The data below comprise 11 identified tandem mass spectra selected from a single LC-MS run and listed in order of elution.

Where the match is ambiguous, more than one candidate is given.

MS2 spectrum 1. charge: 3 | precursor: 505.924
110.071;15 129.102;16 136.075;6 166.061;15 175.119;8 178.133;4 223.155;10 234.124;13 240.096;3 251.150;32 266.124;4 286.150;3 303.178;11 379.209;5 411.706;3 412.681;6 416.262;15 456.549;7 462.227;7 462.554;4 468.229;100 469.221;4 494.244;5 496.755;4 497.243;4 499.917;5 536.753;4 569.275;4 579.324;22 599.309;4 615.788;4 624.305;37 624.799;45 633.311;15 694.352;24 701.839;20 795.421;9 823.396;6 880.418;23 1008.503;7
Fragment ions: 468.23 (y11+++), 624.80 (y10-NH3++), 624.31 (y10-H2O++), 251.15 (b2), 694.35 (y5), 880.42 (y7), 579.32 (y4), 701.84 (y11++), 110.07 (imm. H), 633.31 (y10++), 416.26 (y3), 303.18 (y2), 223.16 (a2), 175.12 (y1), 1008.50 (y8), 823.40 (y6), 136.08 (imm. Y), 499.92 (p-H2O+++), 379.21 (b3), 569.28 (y9++), 469.22 (b8++), 266.12 (HQ internal), 411.71 (b7++), 286.15 (y2-NH3)
Best hit: LHQEKGEDYIQR
Probability: 99%
Share of listed intensity explained: 80%; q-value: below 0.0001; Protein's organism: Cellulophaga lytica; Residues the ladder does not order: none

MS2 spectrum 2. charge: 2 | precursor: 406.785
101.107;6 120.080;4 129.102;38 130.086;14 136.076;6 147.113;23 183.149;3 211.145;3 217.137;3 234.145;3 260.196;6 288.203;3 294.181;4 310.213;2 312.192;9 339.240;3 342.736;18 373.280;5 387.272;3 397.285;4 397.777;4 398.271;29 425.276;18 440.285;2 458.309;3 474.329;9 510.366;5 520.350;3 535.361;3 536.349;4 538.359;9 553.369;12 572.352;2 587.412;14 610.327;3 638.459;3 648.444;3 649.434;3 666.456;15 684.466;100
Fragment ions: 684.47 (y6), 129.10 (y1-H2O), 398.27 (p-NH3++), 147.11 (y1), 342.74 (y6++), 425.28 (PLTL internal), 666.46 (b6), 587.41 (y5), 130.09 (y1-NH3), 553.37 (b5), 312.19 (PLT internal), 474.33 (y4), 538.36 (PLTLL internal), 101.11 (a1), 260.20 (y2), 373.28 (y3), 536.35 (b5-NH3), 294.18 (PLT-H2O internal), 397.78 (p-H2O++), 649.43 (b6-NH3), 211.15 (PL internal), 648.44 (b6-H2O), 339.24 (b3), 535.36 (b5-H2O), 638.46 (a6), 183.15 (PL-CO internal), 440.29 (b4)
Best hit: KPLTLLK
Probability: 99%
Share of listed intensity explained: 89%; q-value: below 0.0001; Protein's organism: Cellulophaga lytica; Residues the ladder does not order: none

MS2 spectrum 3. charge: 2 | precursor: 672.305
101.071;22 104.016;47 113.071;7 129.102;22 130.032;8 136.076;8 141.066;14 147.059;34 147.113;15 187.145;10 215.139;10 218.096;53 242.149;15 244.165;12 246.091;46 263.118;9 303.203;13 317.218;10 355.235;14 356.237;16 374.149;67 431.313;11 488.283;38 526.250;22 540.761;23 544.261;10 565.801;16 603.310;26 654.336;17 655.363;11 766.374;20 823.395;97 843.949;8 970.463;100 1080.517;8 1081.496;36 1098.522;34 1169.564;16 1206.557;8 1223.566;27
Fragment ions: 970.46 (y9), 823.40 (y8), 374.15 (b3), 218.10 (a2), 246.09 (b2), 488.28 (y5), 1081.50 (y10-NH3), 147.06 (a1), 1098.52 (y10), 603.31 (y6), 540.76 (y10-H2O++), 101.07 (imm. Q), 129.10 (y1-H2O), 766.37 (y7), 1169.56 (y11), 147.11 (y1), 303.20 (y3), 136.08 (imm. Y), 1080.52 (y10-H2O)
Best hit: C[+71.0371]AQFGYDGQGVK
Probability: 90%
Protein's organism: Cellulophaga lytica

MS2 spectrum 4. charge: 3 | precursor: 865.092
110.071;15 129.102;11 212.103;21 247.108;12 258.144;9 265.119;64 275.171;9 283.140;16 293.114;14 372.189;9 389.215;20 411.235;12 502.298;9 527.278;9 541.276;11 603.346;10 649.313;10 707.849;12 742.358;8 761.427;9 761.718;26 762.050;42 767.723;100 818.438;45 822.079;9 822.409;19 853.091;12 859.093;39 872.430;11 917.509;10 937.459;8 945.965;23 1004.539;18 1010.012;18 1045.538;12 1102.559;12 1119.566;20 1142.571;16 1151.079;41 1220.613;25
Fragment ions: 767.72 (y22+++), 265.12 (a2), 818.44 (y8), 1151.08 (y22++), 859.09 (p-H2O+++), 1220.61 (y12), 945.97 (y18++), 212.10 (PN internal), 389.22 (y3), 1119.57 (y11), 822.41 (y23+++ 13C), 1004.54 (y10), 1010.01 (y19++), 1142.57 (y22-NH3++), 283.14 (PNA internal), 110.07 (imm. H), 293.11 (b2), 411.24 (PNAK internal), 1102.56 (y21++), 707.85 (y14++), 1045.54 (y20++), 129.10 (y1-H2O), 872.43 (y17++), 603.35 (y5), 917.51 (y9), 822.08 (y23+++), 275.17 (y2), 258.14 (y2-NH3), 372.19 (y3-NH3), 502.30 (y4), 937.46 (y18-NH3++)
Best hit: EYPNAKFTVEGHTDSVGSATLNQK
Probability: 99%
Share of listed intensity explained: 83%; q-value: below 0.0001; Protein's organism: Cellulophaga lytica; Residues the ladder does not order: T8-E10, G11-H12, G17-A19, Q23-K24

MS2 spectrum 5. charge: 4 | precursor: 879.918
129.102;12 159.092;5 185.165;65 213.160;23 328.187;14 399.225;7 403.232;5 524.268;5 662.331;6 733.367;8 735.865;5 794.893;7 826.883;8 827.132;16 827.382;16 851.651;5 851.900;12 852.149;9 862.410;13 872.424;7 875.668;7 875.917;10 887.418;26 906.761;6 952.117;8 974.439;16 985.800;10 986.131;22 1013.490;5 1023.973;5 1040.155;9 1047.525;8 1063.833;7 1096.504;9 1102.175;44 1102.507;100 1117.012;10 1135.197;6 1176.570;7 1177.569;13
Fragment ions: 1102.51 (y29+++ 13C), 185.17 (a2), 1102.18 (y29+++), 887.42 (y16++), 213.16 (b2), 986.13 (y26+++ 13C), 827.38 (y29++++ 13C2), 974.44 (y17++), 827.13 (y29++++ 13C), 328.19 (b3), 862.41 (y8), 851.90 (y30++++ 13C), 129.10 (y1-H2O), 1117.01 (y20++), 985.80 (y26+++), 875.92 (p-NH3++++ 13C), 1040.16 (y27+++), 852.15 (y30++++ 13C2), 952.12 (y25+++), 1047.53 (y10), 826.88 (y29++++), 733.37 (y7), 875.67 (p-NH3++++), 1063.83 (y28+++), 1176.57 (y11), 399.23 (b4), 872.42 (b15++), 1135.20 (y30+++), 662.33 (y6), 1023.97 (y18++), 1013.49 (b18++), 403.23 (y4), 159.09 (imm. W), 524.27 (y10++), 851.65 (y30++++), 735.87 (b13++)
Best hit: LVDAYTHVQEKGEVC[+71.0371]PANWEEGKEAMQANAK
Probability: 90%
Protein's organism: Cellulophaga lytica

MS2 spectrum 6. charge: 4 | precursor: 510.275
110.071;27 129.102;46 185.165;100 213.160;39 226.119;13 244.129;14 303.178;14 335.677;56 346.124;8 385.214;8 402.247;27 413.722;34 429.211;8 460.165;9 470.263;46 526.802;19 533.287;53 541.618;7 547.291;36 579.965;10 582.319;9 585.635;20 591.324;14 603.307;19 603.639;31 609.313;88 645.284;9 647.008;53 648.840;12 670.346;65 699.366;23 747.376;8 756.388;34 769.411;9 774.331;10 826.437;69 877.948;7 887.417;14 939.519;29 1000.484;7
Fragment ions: 185.17 (a2), 609.31 (y17+++), 826.44 (y8), 670.35 (y6), 335.68 (y6++), 647.01 (y18+++), 533.29 (y5), 470.26 (y9++), 213.16 (b2), 547.29 (y15+++), 413.72 (y8++), 756.39 (y14++), 939.52 (y9), 110.07 (imm. H), 402.25 (y4), 699.37 (y13++), 585.64 (y16+++), 526.80 (y10++), 303.18 (y3), 591.32 (y11++), 244.13 (DK internal), 648.84 (y12++), 769.41 (y7), 582.32 (y11-H2O++), 460.17 (NTDE internal), 429.21 (ADKN internal), 385.21 (y7++), 747.38 (y14-H2O++), 346.12 (TDE internal), 877.95 (y16++)
Best hit: VLADKNTDEILGVHMVGAR
Probability: 99%
Share of listed intensity explained: 85%; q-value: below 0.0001; Protein's organism: Cellulophaga lytica; Residues the ladder does not order: G17-R19

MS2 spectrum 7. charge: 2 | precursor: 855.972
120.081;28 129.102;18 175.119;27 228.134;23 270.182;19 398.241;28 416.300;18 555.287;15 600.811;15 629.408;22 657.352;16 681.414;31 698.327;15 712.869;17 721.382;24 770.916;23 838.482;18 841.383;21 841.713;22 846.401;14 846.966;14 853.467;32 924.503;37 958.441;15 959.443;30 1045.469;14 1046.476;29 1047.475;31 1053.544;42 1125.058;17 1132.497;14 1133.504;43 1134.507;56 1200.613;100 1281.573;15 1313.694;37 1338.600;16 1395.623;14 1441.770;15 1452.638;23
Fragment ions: 1200.61 (y11), 1053.54 (y10), 1313.69 (y12), 924.50 (y9), 853.47 (y8), 681.41 (y6), 398.24 (b4), 120.08 (imm. F), 175.12 (y1), 721.38 (y13++), 770.92 (y14++), 228.13 (VQ internal), 270.18 (b3), 712.87 (y13-NH3++), 657.35 (y12++), 1441.77 (y13), 600.81 (y11++), 846.97 (p-H2O++)
Best hit: GLVQIFEAGDKGHALR
Probability: 99%
Share of listed intensity explained: 52%; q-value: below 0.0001; Protein's organism: Cellulophaga lytica; Residues the ladder does not order: G1-L2, G9-D10, K11-L15

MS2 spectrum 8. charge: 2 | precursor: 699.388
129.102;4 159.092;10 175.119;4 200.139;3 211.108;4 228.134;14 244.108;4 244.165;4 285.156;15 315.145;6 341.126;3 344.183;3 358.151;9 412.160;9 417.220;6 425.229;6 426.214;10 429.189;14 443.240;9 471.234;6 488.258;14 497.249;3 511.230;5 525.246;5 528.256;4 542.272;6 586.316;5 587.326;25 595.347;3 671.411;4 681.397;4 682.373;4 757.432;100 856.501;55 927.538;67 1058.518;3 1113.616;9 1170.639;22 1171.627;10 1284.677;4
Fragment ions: 757.43 (y7), 927.54 (y9), 856.50 (y8), 587.33 (y5), 1170.64 (y11), 285.16 (b3), 429.19 (NGWA internal), 228.13 (b2), 488.26 (y4), 159.09 (imm. W), 443.24 (a4), 1113.62 (y10), 358.15 (NGW internal), 315.15 (GWA internal), 542.27 (b5), 471.23 (b4), 417.22 (y3), 525.25 (b5-NH3), 244.11 (GW internal), 211.11 (b2-NH3), 1284.68 (y12), 175.12 (y1), 200.14 (a2)
Best hit: INGWAVGIVANQR
Probability: 99%
Share of listed intensity explained: 83%; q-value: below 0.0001; Protein's organism: Cellulophaga lytica; Residues the ladder does not order: G7-I8, N11-Q12

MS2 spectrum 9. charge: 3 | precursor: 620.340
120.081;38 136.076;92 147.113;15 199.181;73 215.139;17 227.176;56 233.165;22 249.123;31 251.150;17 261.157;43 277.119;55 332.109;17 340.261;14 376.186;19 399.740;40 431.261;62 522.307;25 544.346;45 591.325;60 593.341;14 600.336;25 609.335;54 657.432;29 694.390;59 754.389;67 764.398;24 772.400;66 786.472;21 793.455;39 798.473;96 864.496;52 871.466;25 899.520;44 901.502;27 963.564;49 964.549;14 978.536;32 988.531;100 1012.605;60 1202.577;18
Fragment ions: 988.53 (y9), 136.08 (imm. Y), 754.39 (b7-H2O), 772.40 (b7), 431.26 (y4), 591.33 (b6-H2O), 609.34 (b6), 544.35 (y5), 261.16 (y2), 657.43 (y6), 901.50 (y8), 871.47 (b8), 522.31 (b5), 786.47 (y7), 1202.58 (b11), 332.11 (SDE internal), 251.15 (b2), 147.11 (y1)
Best hit: HLVTASYVSDELLGLNK
Probability: 99%
Share of listed intensity explained: 47%; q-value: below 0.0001; Protein's organism: Cellulophaga lytica; Residues the ladder does not order: H1-L2, V3-A5, G14-L15
Apparently also in the isolation window: LILTPIEQAIK, 2+, precursor 619.89. Ions: 227.18 (b2), 340.26 (b3), 798.47 (y7), 899.52 (y8), 1012.61 (y9)

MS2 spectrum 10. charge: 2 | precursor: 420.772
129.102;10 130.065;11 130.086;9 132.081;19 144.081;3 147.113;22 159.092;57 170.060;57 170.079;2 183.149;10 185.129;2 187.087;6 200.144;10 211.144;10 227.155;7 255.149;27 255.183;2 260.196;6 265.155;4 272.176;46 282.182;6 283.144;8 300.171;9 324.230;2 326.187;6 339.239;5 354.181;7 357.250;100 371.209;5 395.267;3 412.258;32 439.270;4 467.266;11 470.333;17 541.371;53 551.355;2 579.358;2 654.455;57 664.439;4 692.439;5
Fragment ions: 357.25 (y3), 159.09 (imm. W), 654.46 (y6), 541.37 (y5), 272.18 (a2), 412.26 (p-NH3++), 147.11 (y1), 470.33 (y4), 129.10 (y1-H2O), 211.14 (LP internal), 183.15 (LP-CO internal), 300.17 (b2), 130.09 (y1-NH3), 227.16 (y4-NH3++), 260.20 (y2), 282.18 (ALP internal), 339.24 (y3-H2O), 371.21 (b3), 395.27 (LALP internal), 185.13 (LA internal), 324.23 (LPL internal)
Best hit: WLALPLK
Probability: 99%
Share of listed intensity explained: 71%; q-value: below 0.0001; Residues the ladder does not order: none

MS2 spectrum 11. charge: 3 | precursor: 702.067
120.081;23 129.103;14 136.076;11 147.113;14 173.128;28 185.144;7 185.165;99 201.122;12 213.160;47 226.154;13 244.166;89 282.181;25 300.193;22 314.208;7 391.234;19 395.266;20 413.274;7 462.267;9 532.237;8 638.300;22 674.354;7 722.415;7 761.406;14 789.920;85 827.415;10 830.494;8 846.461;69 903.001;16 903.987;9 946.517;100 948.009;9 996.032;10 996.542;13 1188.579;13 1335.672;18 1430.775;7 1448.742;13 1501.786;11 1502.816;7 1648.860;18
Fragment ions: 946.52 (y17++), 185.17 (a2), 244.17 (y2), 789.92 (y14++), 846.46 (y15++), 213.16 (b2), 173.13 (SI-CO internal), 282.18 (b3-H2O), 120.08 (imm. F), 300.19 (b3), 395.27 (b4-H2O), 391.23 (y3), 903.00 (y16++), 129.10 (y1-H2O), 147.11 (y1), 761.41 (y13++), 226.15 (y2-H2O), 201.12 (SI internal), 462.27 (y4), 722.42 (y6), 413.27 (b4), 314.21 (SIL internal)
Best hit: LVSILGGQETIRDFIAFPK
Probability: 99%
Share of listed intensity explained: 79%; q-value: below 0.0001; Protein's organism: Cellulophaga lytica; Residues the ladder does not order: L1-V2, G7-D13, F14-I15

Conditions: Organisms in this study: Cellulophaga lytica and Pseudosulfitobacter pseudonitzschiae. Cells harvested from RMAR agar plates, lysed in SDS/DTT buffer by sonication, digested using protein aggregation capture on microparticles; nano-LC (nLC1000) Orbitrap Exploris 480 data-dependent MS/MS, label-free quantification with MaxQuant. Sample details: material: cells from agar colonies; medium: RMAR agar (1.2% agar). Enzyme used for proteolysis: trypsin. For these measurements the instrument was Orbitrap Exploris 480 and fragmentation was done by HCD.